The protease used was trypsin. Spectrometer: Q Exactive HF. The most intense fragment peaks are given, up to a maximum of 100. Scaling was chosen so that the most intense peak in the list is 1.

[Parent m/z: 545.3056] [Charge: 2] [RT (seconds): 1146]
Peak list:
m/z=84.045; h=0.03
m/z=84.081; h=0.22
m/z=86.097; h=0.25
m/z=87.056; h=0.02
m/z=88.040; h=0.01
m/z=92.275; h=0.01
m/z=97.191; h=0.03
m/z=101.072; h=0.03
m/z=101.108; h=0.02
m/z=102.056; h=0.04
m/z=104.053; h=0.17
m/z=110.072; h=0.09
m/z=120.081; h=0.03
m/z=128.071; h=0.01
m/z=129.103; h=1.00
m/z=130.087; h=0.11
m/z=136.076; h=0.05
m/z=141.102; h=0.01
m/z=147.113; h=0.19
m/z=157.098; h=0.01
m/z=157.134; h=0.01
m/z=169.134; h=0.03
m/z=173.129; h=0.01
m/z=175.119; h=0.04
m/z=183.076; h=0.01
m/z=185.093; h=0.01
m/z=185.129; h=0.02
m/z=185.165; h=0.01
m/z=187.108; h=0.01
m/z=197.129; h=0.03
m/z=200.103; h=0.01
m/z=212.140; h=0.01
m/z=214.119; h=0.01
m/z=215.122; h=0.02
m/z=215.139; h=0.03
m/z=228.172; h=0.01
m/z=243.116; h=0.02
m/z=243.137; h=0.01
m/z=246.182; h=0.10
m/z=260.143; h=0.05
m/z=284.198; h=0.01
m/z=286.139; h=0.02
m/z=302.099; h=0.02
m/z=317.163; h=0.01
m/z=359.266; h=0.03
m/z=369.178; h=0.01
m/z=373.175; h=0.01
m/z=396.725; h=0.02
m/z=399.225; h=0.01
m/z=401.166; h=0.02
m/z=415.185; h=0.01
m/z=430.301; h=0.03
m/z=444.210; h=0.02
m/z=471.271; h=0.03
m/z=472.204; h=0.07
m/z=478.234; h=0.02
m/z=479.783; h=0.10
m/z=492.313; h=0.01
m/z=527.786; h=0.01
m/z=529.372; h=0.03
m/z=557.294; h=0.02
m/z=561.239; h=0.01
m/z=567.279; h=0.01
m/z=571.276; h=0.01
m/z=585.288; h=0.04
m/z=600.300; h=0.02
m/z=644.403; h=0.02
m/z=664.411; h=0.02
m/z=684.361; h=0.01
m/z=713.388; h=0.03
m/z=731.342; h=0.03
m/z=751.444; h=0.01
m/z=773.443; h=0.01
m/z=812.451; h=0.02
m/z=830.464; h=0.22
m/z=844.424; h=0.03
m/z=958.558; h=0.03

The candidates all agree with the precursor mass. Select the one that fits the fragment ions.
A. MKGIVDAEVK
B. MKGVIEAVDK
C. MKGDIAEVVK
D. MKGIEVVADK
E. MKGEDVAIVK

Answer: E

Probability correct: 0.99
Ions assigned: y1 (147.113), y2 (246.182), y3 (359.266), y4 (430.301), y5 (529.372), y6 (644.403), y7 (773.443), y8 (830.464), y9 (958.558), y9^2+ (479.783), b2 (260.143), b3 (317.163), b5 (561.239), b7 (731.342), b8 (844.424), y1-H2O (129.103), y1-NH3 (130.087), y2-H2O (228.172), y8-H2O (812.451), y9-NH3^2+ (471.271), b2-NH3 (243.116), internal-VAI (284.198), internal-DVA (286.139), internal-GED (302.099), internal-DVAI (399.225), internal-GEDV (401.166), internal-EDVA (415.185), imm(E-H2O) (84.045), imm(K-NH3) (84.081), imm(L/I) (86.097), imm(D) (88.040), imm(K) (101.108), imm(E) (102.056), imm(M) (104.053)